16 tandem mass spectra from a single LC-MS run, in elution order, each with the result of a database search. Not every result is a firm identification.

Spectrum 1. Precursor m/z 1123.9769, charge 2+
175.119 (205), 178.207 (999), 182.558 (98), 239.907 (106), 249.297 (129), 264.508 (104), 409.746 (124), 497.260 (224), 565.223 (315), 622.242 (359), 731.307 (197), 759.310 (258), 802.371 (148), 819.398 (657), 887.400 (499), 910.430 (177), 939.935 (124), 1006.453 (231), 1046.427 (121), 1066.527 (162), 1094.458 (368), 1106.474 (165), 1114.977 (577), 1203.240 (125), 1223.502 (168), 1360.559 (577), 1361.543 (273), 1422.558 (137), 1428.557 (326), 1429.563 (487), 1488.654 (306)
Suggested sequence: C(cam)N(-nh3)LGHGHKHEC(cam)DQGHGHQR, probability 0.70
Identified fragments:
  175.119 y1 +R
  497.260 y4 +GHQ
  819.398 y7 +QGH
  1094.458 y9 +C(cam)D
  1223.502 y10 +E
  1360.559 y11 +H
  1488.654 y12 +K
  565.223 b5
  622.242 b6 +G
  759.310 b7 +H
  887.400 b8 +K
  1428.557 b12
  802.371 y7-17
  1006.453 b9-18
  731.307 a7
  1114.977 precursor-18^2
  1429.563 b12 isotope

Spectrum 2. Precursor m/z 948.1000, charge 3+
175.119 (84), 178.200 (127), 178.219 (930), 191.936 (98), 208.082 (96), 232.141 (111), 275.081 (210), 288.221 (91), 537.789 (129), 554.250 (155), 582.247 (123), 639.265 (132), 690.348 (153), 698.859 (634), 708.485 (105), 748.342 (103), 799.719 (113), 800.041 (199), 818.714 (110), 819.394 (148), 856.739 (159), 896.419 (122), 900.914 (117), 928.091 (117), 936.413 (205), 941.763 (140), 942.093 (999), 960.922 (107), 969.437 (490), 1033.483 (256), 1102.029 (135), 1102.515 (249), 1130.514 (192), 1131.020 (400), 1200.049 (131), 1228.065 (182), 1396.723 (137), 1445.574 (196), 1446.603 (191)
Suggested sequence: C(cam)NLGHGHKHEC(cam)DQGHGHQRGHGLGR via the M+1 peak, probability 0.90
Identified fragments:
  175.119 y1 +R
  232.141 y2 +G
  537.789 y10^2
  1396.723 y13 +QGH
  698.859 y13^2
  900.914 y16^2 +EC(cam)D
  969.437 y17^2 +H
  1033.483 y18^2 +K
  1102.029 y19^2 +H
  1130.514 y20^2 +G
  818.714 y22^3 +GH
  275.081 b2 +C(cam)N
  582.247 b5 +LGH
  639.265 b6 +G
  1445.574 b12
  690.348 y13-17^2
  960.922 y17-17^2
  554.250 a5
  941.763 precursor-18^3
  942.093 precursor-17^3
  1131.020 y20^2 isotope

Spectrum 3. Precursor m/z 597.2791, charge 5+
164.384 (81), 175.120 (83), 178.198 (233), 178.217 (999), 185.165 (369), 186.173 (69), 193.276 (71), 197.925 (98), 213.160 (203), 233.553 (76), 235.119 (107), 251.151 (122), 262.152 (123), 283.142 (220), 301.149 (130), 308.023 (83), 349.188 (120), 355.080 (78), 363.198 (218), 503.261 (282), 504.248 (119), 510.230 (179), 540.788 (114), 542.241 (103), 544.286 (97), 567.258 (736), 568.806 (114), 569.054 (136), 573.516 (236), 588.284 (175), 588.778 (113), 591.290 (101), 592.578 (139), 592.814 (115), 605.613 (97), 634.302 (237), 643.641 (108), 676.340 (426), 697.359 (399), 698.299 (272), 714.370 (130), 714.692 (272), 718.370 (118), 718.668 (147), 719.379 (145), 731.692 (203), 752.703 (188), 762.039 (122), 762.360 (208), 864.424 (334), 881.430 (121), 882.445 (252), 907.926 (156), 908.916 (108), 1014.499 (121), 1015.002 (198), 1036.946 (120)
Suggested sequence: LVTDVTKKEDSC(cam)QLGHSAGPC(cam)MGM(ox)TSR via the M+1 peak, probability 0.90
Identified fragments:
  175.120 y1 +R
  262.152 y2 +S
  363.198 y3 +T
  510.230 y4 +M(ox)
  567.258 y5 +G
  698.299 y6 +M
  213.160 b2 +LV
  676.340 b19^3
  762.039 b21^3 +PC(cam)
  503.261 y5-64
  634.302 y6-64
  185.165 a2

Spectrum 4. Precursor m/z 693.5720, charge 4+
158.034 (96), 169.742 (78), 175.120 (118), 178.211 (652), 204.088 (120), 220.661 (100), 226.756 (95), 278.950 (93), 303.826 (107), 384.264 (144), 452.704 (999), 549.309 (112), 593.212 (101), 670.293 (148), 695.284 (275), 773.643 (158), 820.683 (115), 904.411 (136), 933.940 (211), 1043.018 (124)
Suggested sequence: LAKAYEATLEKC(cam)C(cam)AAADPHEC(cam)YAK via the M+1 peak, probability 0.60
Identified fragments:
  670.293 y5
  904.411 y7 +PH
  452.704 y7^2
  384.264 b4
  933.940 b17^2

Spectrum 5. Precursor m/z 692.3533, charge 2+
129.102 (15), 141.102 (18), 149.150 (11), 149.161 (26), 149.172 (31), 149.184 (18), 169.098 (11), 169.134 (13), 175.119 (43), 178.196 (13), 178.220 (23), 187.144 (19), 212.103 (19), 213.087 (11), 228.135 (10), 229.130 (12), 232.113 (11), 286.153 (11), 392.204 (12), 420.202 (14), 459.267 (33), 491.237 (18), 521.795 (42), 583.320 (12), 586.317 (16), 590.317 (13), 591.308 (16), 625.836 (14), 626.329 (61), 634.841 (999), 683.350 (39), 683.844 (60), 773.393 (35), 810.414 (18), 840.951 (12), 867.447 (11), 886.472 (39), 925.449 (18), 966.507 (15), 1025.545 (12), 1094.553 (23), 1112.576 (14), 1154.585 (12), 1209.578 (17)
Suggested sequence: DPERLGQEGVQR, probability 0.99
Identified fragments:
  175.119 y1 +R
  459.267 y4 +GVQ
  773.393 y7 +GQE
  886.472 y8 +L
  521.795 y9^2 +R
  586.317 y10^2 +E
  634.841 y11^2 +P
  213.087 b2 +DP
  925.449 b8
  1209.578 b11 +GVQ
  286.153 y2-17
  1025.545 y9-17
  1154.585 y10-17
  625.836 y11-18^2
  626.329 y11-17^2
  683.350 precursor-18^2
  683.844 precursor-17^2
  228.135 internal VQ

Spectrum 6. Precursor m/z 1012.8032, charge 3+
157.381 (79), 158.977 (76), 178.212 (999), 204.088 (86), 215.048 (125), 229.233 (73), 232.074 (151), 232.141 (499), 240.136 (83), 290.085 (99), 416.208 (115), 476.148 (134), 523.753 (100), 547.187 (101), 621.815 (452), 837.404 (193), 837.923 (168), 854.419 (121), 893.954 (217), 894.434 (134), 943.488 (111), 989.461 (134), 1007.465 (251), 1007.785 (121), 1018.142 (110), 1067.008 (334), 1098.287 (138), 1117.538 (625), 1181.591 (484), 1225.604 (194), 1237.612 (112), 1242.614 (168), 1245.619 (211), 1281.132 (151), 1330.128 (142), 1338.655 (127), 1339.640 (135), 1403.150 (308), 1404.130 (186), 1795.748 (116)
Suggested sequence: AC(cam)EDAQKTC(cam)SVITC(cam)GIPVTNGTP(ox)GRDGR, probability 0.65
Identified fragments:
  232.141 y2 +GR
  416.208 y8^2
  523.753 y10^2 +TN
  1242.614 y12 +PV
  621.815 y12^2
  837.404 y16^2
  893.954 y17^2 +I
  943.488 y18^2 +V
  1067.008 y20^2 +C(cam)S
  1117.538 y21^2 +T
  1181.591 y22^2 +K
  1245.619 y23^2 +Q
  1281.132 y24^2 +A
  1338.655 y25^2 +D
  232.074 b2 +AC(cam)
  476.148 b4 +ED
  547.187 b5 +A
  1403.150 b26^2
  1225.604 y12-17
  1330.128 y25-17^2

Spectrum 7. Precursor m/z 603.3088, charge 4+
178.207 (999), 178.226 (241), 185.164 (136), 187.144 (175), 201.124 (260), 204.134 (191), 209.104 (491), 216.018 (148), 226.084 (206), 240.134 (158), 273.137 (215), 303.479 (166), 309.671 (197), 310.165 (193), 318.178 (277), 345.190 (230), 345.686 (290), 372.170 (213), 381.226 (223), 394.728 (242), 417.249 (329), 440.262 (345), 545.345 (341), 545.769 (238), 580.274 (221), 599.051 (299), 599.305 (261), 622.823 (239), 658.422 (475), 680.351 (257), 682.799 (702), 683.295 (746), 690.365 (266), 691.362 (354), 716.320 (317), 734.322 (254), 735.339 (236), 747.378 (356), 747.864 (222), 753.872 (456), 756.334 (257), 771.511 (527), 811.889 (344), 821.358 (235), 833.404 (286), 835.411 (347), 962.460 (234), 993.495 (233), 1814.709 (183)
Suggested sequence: QLKE(-h2o)HAVEGDC(cam)DFQLLKVNGK, probability 0.85
Identified fragments:
  204.134 y2 +GK
  318.178 y3 +N
  417.249 y4 +V
  545.345 y5 +K
  658.422 y6 +L
  771.511 y7 +L
  747.378 y13^2
  811.889 y14^2 +E
  309.671 b5^2
  345.190 b6^2 +A
  394.728 b7^2 +V
  682.799 b12^2
  756.334 b13^2 +F
  599.051 precursor-17^4
  599.305 precursor-17^4 isotope
  683.295 b12^2 isotope

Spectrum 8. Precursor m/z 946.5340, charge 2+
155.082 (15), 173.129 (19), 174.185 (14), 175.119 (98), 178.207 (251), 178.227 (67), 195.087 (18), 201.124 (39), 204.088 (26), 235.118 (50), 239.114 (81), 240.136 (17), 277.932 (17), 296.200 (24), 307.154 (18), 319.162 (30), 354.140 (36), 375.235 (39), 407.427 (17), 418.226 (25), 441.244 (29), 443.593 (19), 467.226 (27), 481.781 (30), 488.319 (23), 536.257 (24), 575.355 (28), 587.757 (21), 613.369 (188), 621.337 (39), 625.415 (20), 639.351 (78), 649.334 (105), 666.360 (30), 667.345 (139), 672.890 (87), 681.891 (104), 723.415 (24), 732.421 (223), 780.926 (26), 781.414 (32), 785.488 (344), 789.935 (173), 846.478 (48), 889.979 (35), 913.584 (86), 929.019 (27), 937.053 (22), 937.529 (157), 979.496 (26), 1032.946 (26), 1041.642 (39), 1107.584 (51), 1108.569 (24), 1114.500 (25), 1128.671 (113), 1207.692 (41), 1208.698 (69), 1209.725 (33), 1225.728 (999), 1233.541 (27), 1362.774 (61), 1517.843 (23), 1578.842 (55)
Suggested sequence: LSIN(deam)THPSQKPLSITVR, probability 0.99
Identified fragments:
  175.119 y1 +R
  375.235 y3 +TV
  488.319 y4 +I
  575.355 y5 +S
  785.488 y7 +PL
  913.584 y8 +K
  1041.642 y9 +Q
  1128.671 y10 +S
  1225.728 y11 +P
  613.369 y11^2
  1362.774 y12 +H
  681.891 y12^2
  732.421 y13^2 +T
  1578.842 y14 +N(deam)
  789.935 y14^2
  846.478 y15^2 +I
  201.124 b2 +LS
  667.345 b6
  979.496 b9 +PSQ
  1107.584 b10 +K
  1517.843 b14
  1208.698 y11-17
  672.890 y12-18^2
  723.415 y13-18^2
  780.926 y14-18^2
  781.414 y14-17^2
  296.200 b3-18
  649.334 b6-18
  173.129 a2
  639.351 a6
  937.529 precursor-18^2
  235.118 internal HP
  239.114 internal TH
  354.140 internal N(deam)TH
  441.244 internal PSQK
  467.226 internal IN(deam)TH

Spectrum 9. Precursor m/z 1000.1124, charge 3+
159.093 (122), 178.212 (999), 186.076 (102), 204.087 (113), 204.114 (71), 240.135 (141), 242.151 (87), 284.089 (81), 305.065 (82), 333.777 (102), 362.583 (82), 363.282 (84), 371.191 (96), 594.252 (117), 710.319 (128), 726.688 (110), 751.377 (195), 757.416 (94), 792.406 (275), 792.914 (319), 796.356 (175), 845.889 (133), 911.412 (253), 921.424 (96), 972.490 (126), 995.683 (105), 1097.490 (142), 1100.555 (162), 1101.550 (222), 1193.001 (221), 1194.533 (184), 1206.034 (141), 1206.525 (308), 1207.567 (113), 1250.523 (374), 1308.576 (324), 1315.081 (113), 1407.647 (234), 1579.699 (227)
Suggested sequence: AGLEKN(deam)YC(cam)RNPDGDVGGPWC(cam)YTTNPR, probability 0.80; alternatively AGLEKNYC(cam)RN(deam)PDGDVGGPWC(cam)YTTNPR, probability 0.15
The fragments leave the site open.
Identified fragments for the first candidate:
  751.377 y6
  911.412 y7 +C(cam)
  1097.490 y8 +W
  1194.533 y9 +P
  1308.576 y11 +GG
  1407.647 y12 +V
  1579.699 y14 +GD
  1193.001 y20^2
  1250.523 y21^2 +N(deam)
  242.151 b3 +AGL
  371.191 b4 +E
  1207.567 b10
  710.319 b12^2 +PD
  796.356 b14^2 +GD
  845.889 b15^2 +V
  1206.034 b21^2
  159.093 W immonium

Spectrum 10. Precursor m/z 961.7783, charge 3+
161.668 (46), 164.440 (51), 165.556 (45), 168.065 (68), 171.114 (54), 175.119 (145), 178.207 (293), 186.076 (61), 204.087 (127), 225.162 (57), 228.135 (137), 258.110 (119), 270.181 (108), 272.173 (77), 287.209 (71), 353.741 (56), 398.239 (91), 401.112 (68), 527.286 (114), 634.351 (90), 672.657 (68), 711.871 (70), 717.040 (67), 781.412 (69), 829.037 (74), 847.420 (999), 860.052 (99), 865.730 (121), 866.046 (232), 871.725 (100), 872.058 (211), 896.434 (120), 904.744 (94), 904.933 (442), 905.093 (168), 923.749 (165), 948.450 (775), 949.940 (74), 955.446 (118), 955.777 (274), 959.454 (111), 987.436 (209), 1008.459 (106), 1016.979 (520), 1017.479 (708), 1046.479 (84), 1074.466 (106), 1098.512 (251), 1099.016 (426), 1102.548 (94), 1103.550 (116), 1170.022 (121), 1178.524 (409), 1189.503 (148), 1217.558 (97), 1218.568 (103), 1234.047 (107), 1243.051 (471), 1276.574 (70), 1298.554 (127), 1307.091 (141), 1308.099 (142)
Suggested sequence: LGVQEC(cam)YHSN(deam)GQSYRGTYFTTVTGR via the M+1 peak, probability 0.90
Identified fragments:
  175.119 y1 +R
  634.351 y6
  781.412 y7 +F
  1102.548 y10 +GTY
  847.420 y15^2
  904.933 y16^2 +N(deam)
  948.450 y17^2 +S
  1016.979 y18^2 +H
  1098.512 y19^2 +Y
  1178.524 y20^2 +C(cam)
  1243.051 y21^2 +E
  1307.091 y22^2 +Q
  871.725 y22^3
  904.744 y23^3 +V
  923.749 y24^3 +G
  171.114 b2 +LG
  270.181 b3 +V
  398.239 b4 +Q
  527.286 b5 +E
  987.436 b8 +C(cam)YH
  1074.466 b9 +S
  1189.503 b10 +N(deam)
  896.434 y16-17^2
  1008.459 y18-17^2
  1170.022 y20-17^2
  1234.047 y21-18^2
  1298.554 y22-17^2
  1046.479 a9
  955.446 precursor-18^3
  955.777 precursor-17^3
  228.135 internal VQ
  258.110 internal QE
  872.058 y22^3 isotope
  1017.479 y18^2 isotope
  1099.016 y19^2 isotope
  1103.550 y10 isotope

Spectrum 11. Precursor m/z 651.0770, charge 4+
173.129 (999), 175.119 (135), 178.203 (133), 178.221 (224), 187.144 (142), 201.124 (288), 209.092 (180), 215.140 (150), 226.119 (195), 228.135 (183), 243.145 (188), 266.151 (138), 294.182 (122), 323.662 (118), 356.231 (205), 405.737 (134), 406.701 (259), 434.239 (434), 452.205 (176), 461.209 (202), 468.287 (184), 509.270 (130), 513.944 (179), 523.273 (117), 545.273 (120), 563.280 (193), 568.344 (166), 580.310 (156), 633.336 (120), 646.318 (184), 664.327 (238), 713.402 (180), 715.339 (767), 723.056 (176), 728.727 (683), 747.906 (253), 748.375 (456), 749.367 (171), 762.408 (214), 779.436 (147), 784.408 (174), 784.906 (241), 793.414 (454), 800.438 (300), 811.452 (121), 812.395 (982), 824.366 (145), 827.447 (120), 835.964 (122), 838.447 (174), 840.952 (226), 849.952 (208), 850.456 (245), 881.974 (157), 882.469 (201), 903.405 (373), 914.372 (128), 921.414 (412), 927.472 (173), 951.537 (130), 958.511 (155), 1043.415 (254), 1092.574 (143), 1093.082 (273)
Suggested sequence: no confident match

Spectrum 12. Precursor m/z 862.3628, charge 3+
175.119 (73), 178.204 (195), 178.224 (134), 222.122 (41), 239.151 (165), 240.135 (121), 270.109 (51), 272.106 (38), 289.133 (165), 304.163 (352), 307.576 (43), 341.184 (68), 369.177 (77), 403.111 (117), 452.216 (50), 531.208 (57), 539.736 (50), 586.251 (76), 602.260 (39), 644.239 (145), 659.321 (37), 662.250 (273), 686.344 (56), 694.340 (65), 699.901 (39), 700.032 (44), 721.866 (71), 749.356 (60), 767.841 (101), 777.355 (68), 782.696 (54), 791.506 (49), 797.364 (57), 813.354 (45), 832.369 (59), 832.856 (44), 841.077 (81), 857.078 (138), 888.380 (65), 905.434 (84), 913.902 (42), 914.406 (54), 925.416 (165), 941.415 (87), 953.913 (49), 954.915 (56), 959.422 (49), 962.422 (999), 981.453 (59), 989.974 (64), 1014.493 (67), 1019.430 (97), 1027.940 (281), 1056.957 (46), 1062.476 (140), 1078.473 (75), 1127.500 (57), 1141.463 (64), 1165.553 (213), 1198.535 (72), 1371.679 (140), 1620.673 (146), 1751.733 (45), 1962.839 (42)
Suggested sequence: C(pyrocam)VC(cam)KMPYEC(cam)GPSLDVC(cam)ARDER, probability 0.75
Identified fragments:
  175.119 y1 +R
  304.163 y2 +E
  905.434 y7
  659.321 y11^2
  767.841 y13^2 +C(cam)G
  832.369 y14^2 +E
  913.902 y15^2 +Y
  962.422 y16^2 +P
  1027.940 y17^2 +M
  403.111 b3 +C(pyrocam)VC(cam)
  531.208 b4 +K
  662.250 b5 +M
  1141.463 b19^2
  953.913 y16-17^2
  1019.430 y17-17^2
  644.239 b5-18
  289.133 internal C(cam)K
  914.406 y15^2 isotope

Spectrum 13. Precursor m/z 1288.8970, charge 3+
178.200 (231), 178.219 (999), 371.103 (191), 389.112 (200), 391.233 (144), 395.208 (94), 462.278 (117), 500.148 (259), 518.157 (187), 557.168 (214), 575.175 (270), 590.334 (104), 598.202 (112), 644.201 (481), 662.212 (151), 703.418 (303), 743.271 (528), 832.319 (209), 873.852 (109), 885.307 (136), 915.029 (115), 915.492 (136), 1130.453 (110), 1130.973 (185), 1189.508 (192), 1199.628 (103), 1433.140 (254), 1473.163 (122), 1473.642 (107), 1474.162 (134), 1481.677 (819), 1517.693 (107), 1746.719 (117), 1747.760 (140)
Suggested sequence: C(pyrocam)SGTEGSVAAPPPVAQLPDAETPSEEDC(cam)MFGNGKGYR, probability 0.35
Identified fragments:
  395.208 y3 +GYR
  1189.508 y10
  1746.719 y15
  873.852 y15^2
  1130.453 y20^2
  1433.140 y26^2
  1481.677 y27^2 +P
  389.112 b4
  518.157 b5 +E
  575.175 b6 +G
  662.212 b7 +S
  832.319 b9 +VA
  1473.163 y27-17^2
  371.103 b4-18
  500.148 b5-18
  557.168 b6-18
  644.201 b7-18
  743.271 b8-18
  391.233 internal PPPV

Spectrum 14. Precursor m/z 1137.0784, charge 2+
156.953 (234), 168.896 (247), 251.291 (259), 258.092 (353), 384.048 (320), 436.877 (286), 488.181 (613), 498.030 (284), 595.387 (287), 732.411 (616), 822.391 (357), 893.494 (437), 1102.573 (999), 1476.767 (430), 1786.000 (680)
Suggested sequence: PC(cam)TEPLVVFQPC(cam)IPSKLC(cam)K, probability 0.90
Identified fragments:
  732.411 y6
  1102.573 y9 +PC(cam)I
  1476.767 y12 +VFQ
  1786.000 y15 +PLV
  893.494 y15^2
  258.092 b2 +PC(cam)
  488.181 b4 +TE

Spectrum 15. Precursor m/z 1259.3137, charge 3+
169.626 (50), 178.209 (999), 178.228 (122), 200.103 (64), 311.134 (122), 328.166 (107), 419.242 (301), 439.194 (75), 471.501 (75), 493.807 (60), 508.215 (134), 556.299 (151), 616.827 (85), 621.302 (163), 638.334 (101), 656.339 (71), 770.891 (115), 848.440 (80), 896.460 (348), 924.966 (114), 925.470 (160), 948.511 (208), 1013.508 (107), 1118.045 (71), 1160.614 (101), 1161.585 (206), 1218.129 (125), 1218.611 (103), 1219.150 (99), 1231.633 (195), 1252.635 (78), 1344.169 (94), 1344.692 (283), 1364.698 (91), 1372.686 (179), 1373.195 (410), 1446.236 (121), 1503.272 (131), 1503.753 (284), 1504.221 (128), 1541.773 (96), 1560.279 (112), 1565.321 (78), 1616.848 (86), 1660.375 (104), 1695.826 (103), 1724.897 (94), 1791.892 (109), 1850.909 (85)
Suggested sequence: QAGAAGSLLNFGPGVLSSGQLGPPGPPN(deam)APDHAALHPFR via the M+2 peak, probability 0.90
Identified fragments:
  419.242 y3 +PFR
  556.299 y4 +H
  948.511 y8
  1160.614 y10 +PD
  1231.633 y11 +A
  770.891 y14^2 +PPN(deam)
  1791.892 y17 +PPG
  896.460 y17^2
  924.966 y18^2 +G
  1344.169 y27^2
  1372.686 y28^2 +G
  1446.236 y29^2 +F
  1503.272 y30^2 +N
  200.103 b2 +QA
  328.166 b4 +GA
  656.339 b8
  311.134 b4-17
  439.194 b6-17
  638.334 b8-18
  1013.508 b11-17
  1252.635 precursor-18^3
  925.470 y18^2 isotope
  1373.195 y28^2 isotope

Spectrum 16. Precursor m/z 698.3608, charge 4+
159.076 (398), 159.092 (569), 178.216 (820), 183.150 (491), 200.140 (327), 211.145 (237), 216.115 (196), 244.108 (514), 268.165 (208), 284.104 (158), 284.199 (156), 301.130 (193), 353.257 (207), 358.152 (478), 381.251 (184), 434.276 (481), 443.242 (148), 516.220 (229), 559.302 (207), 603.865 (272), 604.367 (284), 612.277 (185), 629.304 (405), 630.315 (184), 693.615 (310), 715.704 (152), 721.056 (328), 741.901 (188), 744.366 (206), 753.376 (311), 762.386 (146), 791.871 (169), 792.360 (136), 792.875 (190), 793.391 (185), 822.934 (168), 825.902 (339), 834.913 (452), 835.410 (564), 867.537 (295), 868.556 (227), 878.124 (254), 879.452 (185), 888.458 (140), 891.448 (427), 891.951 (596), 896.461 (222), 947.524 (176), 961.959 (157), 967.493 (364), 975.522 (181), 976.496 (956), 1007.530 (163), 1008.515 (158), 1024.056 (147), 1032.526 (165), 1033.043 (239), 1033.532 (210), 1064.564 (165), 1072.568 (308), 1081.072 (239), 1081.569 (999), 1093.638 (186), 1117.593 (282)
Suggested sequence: SAGWNIPIGLLYC(cam)DLPEPRKPLEK with an aluminium ion in place of three protons (+23.958 Da); the site is not settled, probability 0.40
Identified fragments:
  867.537 y7
  434.276 y7^2
  1117.593 y9 +PE(al)
  559.302 y9^2
  753.376 y12^2 +C(cam)DL
  834.913 y13^2 +Y
  891.448 y14^2 +L
  976.496 y16^2 +GL
  1033.043 y17^2 +I
  1081.569 y18^2 +P
  878.124 y22^3
  159.076 b2 +SA
  516.220 b5 +GWN
  629.304 b6 +I
  896.461 b9 +PIG
  744.366 y12-18^2
  825.902 y13-18^2
  967.493 y16-18^2
  1072.568 y18-18^2
  612.277 b6-17
  879.452 b9-17
  183.150 internal IP-28
  211.145 internal IP
  216.115 internal GW-28
  244.108 internal GW
  268.165 internal PIG
  284.199 internal IGL
  301.130 internal WN
  358.152 internal GWN
  381.251 internal IPIG
  159.092 W immonium
  835.410 y13^2 isotope
  891.951 y14^2 isotope

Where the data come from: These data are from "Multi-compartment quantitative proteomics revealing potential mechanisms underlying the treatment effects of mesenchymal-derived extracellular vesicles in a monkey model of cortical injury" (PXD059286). Source organism: Macaca mulatta. High Select depletion of abundant plasma proteins, detergent-cocktail extraction, precipitation and on-pellet trypsin digestion (SEPOD); nano-LC on 65 cm CSH C18 column, 180 min gradient, Orbitrap Fusion Lumos DDA, 240k MS1, HCD MS2 in Orbitrap. Sample details: material: depleted plasma; health: cortical injury of primary motor cortex; time: 14 days after injury (before second infusion). The enzyme used for digestion was trypsin. The instrument in this experiment was Orbitrap Fusion Lumos; ions were fragmented by HCD.